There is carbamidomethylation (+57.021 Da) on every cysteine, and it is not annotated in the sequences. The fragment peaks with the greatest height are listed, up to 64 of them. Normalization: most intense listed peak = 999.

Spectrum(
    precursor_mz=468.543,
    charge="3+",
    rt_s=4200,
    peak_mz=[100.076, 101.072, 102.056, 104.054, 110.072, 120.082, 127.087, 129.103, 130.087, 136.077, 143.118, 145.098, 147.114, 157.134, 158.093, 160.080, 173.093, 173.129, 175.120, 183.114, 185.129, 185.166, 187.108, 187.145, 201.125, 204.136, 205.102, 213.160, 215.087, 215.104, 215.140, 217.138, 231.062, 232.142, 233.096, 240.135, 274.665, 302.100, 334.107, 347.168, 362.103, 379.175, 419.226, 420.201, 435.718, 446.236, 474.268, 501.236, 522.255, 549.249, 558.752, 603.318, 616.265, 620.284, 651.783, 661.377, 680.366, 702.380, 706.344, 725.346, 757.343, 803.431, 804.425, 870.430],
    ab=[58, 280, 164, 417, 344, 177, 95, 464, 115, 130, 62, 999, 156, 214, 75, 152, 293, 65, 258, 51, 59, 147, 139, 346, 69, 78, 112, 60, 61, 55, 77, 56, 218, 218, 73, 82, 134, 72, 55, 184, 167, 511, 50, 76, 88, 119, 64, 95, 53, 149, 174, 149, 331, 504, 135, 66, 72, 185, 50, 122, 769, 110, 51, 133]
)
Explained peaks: y1 +R at 175.12, y3 +NM at 420.20, y4 +E at 549.25, y5 +A at 620.28, y6 +H at 757.34, y6++ at 379.18, y7 +I at 870.43, y7++ at 435.72, y8++ +M at 501.24, y9++ +D at 558.75, y10++ +N(deam) at 616.27, y11++ +A at 651.78, b2 +TA at 173.09, y1-NH3 at 158.09, a2 at 145.10, internal N(deam)D at 231.06, internal AN(deam)D at 302.10, internal N(deam)DM at 362.10, Imm-E at 102.06, Imm-M at 104.05, Imm-H at 110.07
Rank 1: TAN(deam)DMIHAENMR
Confidence in the match: very high, 99%
Close rivals: -
Chemical formula: C55H90N18O21S2
Calculated mass: 1402.5969 Da
Intensity explained: 54%
Backbone bonds with an ion: 10 of 11

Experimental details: The biological material was derived from Homo sapiens. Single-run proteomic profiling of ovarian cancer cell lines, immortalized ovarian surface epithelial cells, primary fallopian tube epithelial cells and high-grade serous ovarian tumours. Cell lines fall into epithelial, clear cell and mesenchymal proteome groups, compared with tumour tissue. Sample conditions: material: cell line; strain: TYKNU. The proteins had been digested by trypsin. MS2 fragmentation method: HCD.